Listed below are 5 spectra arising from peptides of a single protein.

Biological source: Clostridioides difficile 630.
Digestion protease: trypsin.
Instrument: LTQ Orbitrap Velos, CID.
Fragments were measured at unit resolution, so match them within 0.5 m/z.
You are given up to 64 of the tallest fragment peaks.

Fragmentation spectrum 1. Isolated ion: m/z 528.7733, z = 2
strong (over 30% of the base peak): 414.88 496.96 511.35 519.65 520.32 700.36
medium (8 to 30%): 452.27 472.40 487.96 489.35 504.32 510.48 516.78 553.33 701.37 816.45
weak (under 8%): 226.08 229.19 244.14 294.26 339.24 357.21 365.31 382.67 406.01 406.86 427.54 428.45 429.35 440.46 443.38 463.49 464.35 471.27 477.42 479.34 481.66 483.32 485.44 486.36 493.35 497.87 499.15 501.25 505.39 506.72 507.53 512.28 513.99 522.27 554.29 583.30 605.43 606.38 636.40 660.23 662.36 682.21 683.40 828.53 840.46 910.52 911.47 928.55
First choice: LDKFTSAM(ox)K
Conf.: near certain, 99%
Fragment annotation: 519.65 precursor-H2O^2 | 414.88 y7^2 | 700.36 y6 | 472.40 y8^2 | 553.33 y5 | 504.32 b4 | 701.37 y6 M+1 | 452.27 y4 | 828.53 y7 | 605.43 b5 | 357.21 b3 | 910.52 b8 | 486.36 b4-H2O | 554.29 y5 M+1 | 505.39 b4 M+1 | 339.24 b3-H2O | 365.31 y3 | 911.47 b8 M+1 | 606.38 b5 M+1 | 229.19 b2 | 294.26 y2

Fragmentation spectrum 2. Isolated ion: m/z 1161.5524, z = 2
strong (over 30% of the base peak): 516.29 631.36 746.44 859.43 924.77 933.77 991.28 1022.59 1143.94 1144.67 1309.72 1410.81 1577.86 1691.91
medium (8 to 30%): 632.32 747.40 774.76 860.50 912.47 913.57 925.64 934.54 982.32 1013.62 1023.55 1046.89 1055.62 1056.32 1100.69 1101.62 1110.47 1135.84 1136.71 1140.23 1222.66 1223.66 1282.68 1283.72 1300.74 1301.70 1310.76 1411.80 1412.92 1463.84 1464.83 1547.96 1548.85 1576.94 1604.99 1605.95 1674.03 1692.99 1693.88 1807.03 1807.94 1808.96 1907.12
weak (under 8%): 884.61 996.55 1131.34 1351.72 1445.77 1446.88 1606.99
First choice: LVEDGGFGHTSSLYIDDVNQR
Conf.: near certain, 99%
Fragment annotation: 933.77 y17^2 | 631.36 y5 | 1022.59 y8 | 1410.81 y12 | 924.77 y17-H2O^2 | 1309.72 y11 | 859.43 y7 | 516.29 y4 | 746.44 y6 | 1691.91 b16 | 991.28 y18^2 | 1310.76 y11 M+1 | 1411.80 y12 M+1 | 1604.99 y14 | 1692.99 b16 M+1 | 912.47 b9 | 1576.94 b15 | 1463.84 b14 | 1023.55 y8 M+1 | 1300.74 b13 | 1013.62 b10 | 747.40 y6 M+1 | 1135.84 y9 | 1222.66 y10 | 1605.95 y14 M+1 | 1548.85 a15 | 1464.83 b14 M+1 | 1223.66 y10 M+1 | 1807.03 b17 | 1547.96 y13 | 632.32 y5 M+1 | 1282.68 b13-H2O | 860.50 y7 M+1 | 1100.69 b11 | 1136.71 y9 M+1 | 913.57 b9 M+1 | 1301.70 b13 M+1 | 774.76 y13^2 | 1055.62 y19^2 | 1283.72 b13-H2O M+1 | 1808.96 y16 | 1101.62 b11 M+1 | 884.61 a9 | 996.55 b10-NH3 | 1445.77 b14-H2O | 1446.88 b14-H2O M+1

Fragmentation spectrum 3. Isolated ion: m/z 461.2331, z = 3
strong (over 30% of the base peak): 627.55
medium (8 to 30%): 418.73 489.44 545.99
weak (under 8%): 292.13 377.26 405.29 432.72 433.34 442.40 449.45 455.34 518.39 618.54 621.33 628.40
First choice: GAYLLDKDETEK
Conf.: near certain, 99%
Fragment annotation: 627.55 y10^2 | 545.99 y9^2 | 418.73 y10^3 | 489.44 y8^2 | 405.29 b4 | 292.13 b3 | 432.72 y7^2 | 377.26 y3 | 621.33 y5 | 518.39 b5

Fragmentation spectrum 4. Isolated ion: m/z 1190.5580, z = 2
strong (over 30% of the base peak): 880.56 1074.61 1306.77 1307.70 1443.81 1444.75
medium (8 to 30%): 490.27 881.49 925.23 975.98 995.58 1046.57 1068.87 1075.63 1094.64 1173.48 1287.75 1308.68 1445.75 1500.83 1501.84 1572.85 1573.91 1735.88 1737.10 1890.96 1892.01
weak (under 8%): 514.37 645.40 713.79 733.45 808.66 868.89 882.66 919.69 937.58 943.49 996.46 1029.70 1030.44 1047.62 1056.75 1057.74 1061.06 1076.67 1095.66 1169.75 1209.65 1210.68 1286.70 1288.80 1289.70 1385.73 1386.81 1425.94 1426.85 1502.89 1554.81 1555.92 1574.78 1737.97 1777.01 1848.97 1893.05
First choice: IMWTLYEHPDVDFQDLAMR
Conf.: near certain, 99%
Fragment annotation: 1306.77 y11 | 1307.70 y11 M+1 | 1443.81 y12 | 1444.75 y12 M+1 | 1074.61 b8 | 880.56 y7 | 1075.63 b8 M+1 | 1573.91 y13 M+1 | 1500.83 b12 | 1501.84 b12 M+1 | 1046.57 a8 | 881.49 y7 M+1 | 1735.88 y14 | 1572.85 y13 | 1094.64 y9 | 1068.87 y17^2 | 490.27 y4 | 1892.01 b15 M+1 | 995.58 y8 | 925.23 y15^2 | 1890.96 b15 | 937.58 b7 | 1286.70 b10 | 1385.73 b11 | 1095.66 y9 M+1 | 1056.75 b8-H2O | 1209.65 y10 | 1386.81 b11 M+1 | 733.45 y6 | 996.46 y8 M+1 | 1210.68 y10 M+1 | 1555.92 y13-NH3 | 1848.97 y15 | 919.69 b7-H2O | 1554.81 y13-H2O | 808.66 b6 | 514.37 b4-H2O | 1057.74 b8-H2O M+1 | 645.40 b5

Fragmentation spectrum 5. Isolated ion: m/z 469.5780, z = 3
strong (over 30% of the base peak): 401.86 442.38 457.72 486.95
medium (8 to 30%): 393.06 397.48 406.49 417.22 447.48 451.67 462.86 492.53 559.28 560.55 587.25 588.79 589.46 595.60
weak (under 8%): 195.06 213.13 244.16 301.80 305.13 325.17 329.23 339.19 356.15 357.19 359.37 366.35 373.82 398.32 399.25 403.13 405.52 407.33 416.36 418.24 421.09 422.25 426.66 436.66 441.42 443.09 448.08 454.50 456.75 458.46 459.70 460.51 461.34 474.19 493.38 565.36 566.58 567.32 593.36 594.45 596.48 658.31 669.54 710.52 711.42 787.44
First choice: ETGM(ox)GIAEDKVIK
Conf.: near certain, 99%
Fragment annotation: 486.95 y9^2 | 401.86 y7^2 | 588.79 y11^2 | 417.22 b4-H2O | 451.67 b9-H2O^2 | 393.06 y11^3 or y7-H2O^2 | 587.25 b6-H2O | 560.55 y10^2 | 366.35 y6^2 | 458.46 y8^2 | 474.19 b5-H2O | 213.13 b2-H2O | 418.24 b4-H2O M+1

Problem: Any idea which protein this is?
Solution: Aldehyde-alcohol dehydrogenase (adhE1, Q184F6).

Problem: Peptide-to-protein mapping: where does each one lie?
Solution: ETGMGIAEDKVIK (61-73), GAYLLDKDETEK (273-284), LVEDGGFGHTSSLYIDDVNQR (362-382), LDKFTSAMK (385-393), IMWTLYEHPDVDFQDLAMR (558-576).

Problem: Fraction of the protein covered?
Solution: The protein has 867 residues and they cover 74 of them (9%).